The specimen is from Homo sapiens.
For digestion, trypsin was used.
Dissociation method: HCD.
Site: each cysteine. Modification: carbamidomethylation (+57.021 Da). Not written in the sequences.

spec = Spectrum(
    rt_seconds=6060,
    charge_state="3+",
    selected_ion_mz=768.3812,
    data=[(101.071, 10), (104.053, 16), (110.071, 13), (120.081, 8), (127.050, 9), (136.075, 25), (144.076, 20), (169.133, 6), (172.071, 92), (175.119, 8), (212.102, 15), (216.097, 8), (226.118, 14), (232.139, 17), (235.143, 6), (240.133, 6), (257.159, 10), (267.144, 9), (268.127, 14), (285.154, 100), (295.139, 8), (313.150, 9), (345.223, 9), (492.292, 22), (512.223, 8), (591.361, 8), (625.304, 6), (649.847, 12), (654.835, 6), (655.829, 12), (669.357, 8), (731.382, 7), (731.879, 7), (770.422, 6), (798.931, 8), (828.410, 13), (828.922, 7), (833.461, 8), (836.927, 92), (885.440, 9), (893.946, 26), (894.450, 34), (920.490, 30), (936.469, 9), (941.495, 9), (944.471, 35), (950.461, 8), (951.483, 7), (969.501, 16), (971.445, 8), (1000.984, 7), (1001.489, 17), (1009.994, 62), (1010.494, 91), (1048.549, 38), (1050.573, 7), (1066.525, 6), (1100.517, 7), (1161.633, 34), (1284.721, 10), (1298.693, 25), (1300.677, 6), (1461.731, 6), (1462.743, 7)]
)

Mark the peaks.
  175.119 y(1)+
  232.139 y(2)+
  345.223 y(3)+
  492.292 y(4)+
  591.361 y(5)+
  833.461 y(7)+
  920.490 y(8)+
  1048.549 y(9)+
  1161.633 y(10)+
  1298.693 y(11)+
  649.847 y(11)++
  731.382 y(12)++
  836.927 y(14)++
  893.946 y(15)++
  944.471 y(16)++
  1009.994 y(17)++
  1066.525 y(18)++
  172.071 b(2)+
  285.154 b(3)+
  828.410 y(14)-NH3++
  885.440 y(15)-NH3++
  1000.984 y(17)-H2O++
  1001.489 y(17)-NH3++
  267.144 b(3)-H2O+
  268.127 b(3)-NH3+
  971.445 b(17)-NH3++
  144.076 a(2)+
  257.159 a(3)+
  212.102 internal-NP
  216.097 internal-TN
  295.139 internal-TNP-H2O
  313.150 internal-TNP
  512.223 internal-PNYH
  625.304 internal-PNYHL
  101.071 immonium Q
  104.053 immonium M
  110.071 immonium H
  120.081 immonium F
  136.075 immonium Y
  731.879 y(12)++ M+1
  894.450 y(15)++ M+1
  1010.494 y(17)++ M+1

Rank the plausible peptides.
NGIMTNPNYHLQSNQVFLGR
Posterior probability: 0.99

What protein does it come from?
Ankyrin repeat domain-containing protein 50 (ANKRD50, Q9ULJ7), residues 1359 to 1378.

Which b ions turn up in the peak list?
b2 and b3.

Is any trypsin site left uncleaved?
Count: 0.

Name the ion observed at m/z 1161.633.
Peak at m/z 1161.633, assigned y(10)+: the last 10 residues (LQSNQVFLGR), charge 1+.